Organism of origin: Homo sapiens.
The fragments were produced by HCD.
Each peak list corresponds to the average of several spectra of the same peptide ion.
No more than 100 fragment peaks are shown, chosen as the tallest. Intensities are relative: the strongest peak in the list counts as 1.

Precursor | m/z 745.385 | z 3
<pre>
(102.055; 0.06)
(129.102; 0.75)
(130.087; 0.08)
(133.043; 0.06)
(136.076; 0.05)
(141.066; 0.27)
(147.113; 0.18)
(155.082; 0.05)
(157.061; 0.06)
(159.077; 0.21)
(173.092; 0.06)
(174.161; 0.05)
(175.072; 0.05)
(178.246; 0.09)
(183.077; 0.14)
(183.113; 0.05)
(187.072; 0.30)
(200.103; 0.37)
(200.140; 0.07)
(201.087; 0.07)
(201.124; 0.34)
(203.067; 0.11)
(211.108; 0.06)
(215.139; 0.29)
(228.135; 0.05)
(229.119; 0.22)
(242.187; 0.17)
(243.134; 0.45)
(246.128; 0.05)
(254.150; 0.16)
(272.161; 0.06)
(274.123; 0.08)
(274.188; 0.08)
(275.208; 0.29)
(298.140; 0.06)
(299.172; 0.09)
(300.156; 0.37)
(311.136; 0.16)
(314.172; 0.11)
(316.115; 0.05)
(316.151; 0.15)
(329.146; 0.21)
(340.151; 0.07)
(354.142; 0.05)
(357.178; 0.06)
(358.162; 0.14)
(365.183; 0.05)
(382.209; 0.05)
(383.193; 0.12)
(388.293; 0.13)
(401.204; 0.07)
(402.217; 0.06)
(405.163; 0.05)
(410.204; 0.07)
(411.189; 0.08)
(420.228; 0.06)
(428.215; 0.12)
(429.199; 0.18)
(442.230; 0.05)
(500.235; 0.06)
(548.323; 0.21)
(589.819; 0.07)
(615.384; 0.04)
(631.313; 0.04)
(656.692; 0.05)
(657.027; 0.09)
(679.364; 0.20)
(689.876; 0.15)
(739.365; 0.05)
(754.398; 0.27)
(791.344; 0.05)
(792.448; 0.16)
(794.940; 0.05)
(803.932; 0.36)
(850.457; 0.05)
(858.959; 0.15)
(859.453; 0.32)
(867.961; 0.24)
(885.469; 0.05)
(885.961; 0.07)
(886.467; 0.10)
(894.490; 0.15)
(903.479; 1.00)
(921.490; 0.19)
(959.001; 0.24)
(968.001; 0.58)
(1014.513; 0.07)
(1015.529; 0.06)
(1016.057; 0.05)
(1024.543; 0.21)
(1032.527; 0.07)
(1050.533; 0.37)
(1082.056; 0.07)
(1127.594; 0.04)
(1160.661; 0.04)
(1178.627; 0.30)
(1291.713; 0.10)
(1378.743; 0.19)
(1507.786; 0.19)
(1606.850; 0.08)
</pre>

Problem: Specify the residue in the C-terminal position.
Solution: Lysine, K.

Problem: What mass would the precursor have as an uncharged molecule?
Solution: M = (m/z − 1.00728) × 3 = 2233.133 Da.

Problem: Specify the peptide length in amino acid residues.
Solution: Number of residues: 19.

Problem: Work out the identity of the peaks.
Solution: 147.113 y1, 275.208 y2, 388.293 y3, 548.323 y4, 679.364 y5, 792.448 y6, 921.490 y7, 1050.533 y8, 1178.627 y9, 589.819 y9++, 1291.713 y10, 1378.743 y11, 689.876 y11++, 1507.786 y12, 754.398 y12++, 1606.850 y13, 803.932 y13++, 867.961 y14++, 903.479 y15++, 968.001 y16++, 1024.543 y17++, 1082.056 y18++, 187.072 b2, 300.156 b3, 429.199 b4, 500.235 b5, 129.102 y1-H2O, 130.087 y1-NH3, 1032.527 y8-H2O, 858.959 y14-H2O++, 859.453 y14-NH3++, 959.001 y16-H2O++, 1015.529 y17-H2O++, 411.189 b4-H2O, 159.077 a2, 272.161 a3, 401.204 a4, 173.092 internal-EA-CO, 183.077 internal-EA-H2O, 183.113 internal-SL-H2O, 200.103 internal-AQ, 200.140 internal-QV-CO, 201.087 internal-EA, 201.124 internal-SL, 215.139 internal-LE-CO, 228.135 internal-QV, 229.119 internal-DL, 242.187 internal-LK, 243.134 internal-LE, 246.128 internal-C(cam)L-CO, 274.123 internal-C(cam)L, 298.140 internal-VES-H2O, 299.172 internal-AQV, 311.136 internal-EAQ-H2O, 314.172 internal-LEA, 316.151 internal-VES, 329.146 internal-EAQ, 340.151 internal-DLE-H2O, 357.178 internal-QVE, 358.162 internal-DLE, 402.217 internal-C(cam)LK, 405.163 internal-LMC(cam), 428.215 internal-EAQV, 442.230 internal-LEAQ, 102.055 imm(E), 133.043 imm(C(cam))

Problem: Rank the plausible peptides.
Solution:
  ADLEAQVESLKEELMC(cam)LKK	very strong

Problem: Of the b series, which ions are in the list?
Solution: b2, b3, b4 and b5.